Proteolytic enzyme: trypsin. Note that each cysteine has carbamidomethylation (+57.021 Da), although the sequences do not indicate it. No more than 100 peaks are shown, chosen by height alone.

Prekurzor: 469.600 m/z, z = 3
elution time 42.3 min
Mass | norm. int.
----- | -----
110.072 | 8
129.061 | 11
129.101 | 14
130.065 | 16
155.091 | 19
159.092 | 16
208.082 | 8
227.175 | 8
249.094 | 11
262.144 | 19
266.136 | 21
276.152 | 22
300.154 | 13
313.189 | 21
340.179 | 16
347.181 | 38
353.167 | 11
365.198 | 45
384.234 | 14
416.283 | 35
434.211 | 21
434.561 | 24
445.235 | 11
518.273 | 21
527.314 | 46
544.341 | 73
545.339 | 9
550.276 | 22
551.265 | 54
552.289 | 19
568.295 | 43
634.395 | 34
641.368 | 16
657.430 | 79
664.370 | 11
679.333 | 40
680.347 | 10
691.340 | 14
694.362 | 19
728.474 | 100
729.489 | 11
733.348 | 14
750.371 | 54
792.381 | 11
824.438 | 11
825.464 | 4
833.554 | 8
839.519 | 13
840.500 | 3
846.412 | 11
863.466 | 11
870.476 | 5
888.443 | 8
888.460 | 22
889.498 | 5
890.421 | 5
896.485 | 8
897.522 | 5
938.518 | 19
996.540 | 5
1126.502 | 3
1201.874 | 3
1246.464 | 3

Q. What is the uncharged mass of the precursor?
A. 1405.778 Da, found by subtracting 1.00728 from the m/z and multiplying the difference by 3.

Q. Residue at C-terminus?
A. It is lysine (K).

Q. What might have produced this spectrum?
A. HQVWQAIQAVVK
Probability: 99%
Other candidates: none close

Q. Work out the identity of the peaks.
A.
- 110.072: immonium H
- 129.101: y1-18
- 159.092: immonium W
- 249.094: b2-17
- 313.189: int(QAI)
- 347.181: b3-18
- 365.198: b3
- 416.283: y4
- 527.314: y5-17
- 544.341: y5
- 545.339: y5 M+1
- 551.265: b4
- 657.430: y6
- 679.333: b5
- 728.474: y7
- 733.348: b6-17
- 750.371: b6
- 846.412: b7-17
- 863.466: b7

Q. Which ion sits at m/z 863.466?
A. Ion: b7. m/z: 863.466. Corresponds to the first 7 residues (HQVWQAI), charge 1+.

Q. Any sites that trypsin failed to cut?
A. None.

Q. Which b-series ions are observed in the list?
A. b3, b4, b5, b6 and b7.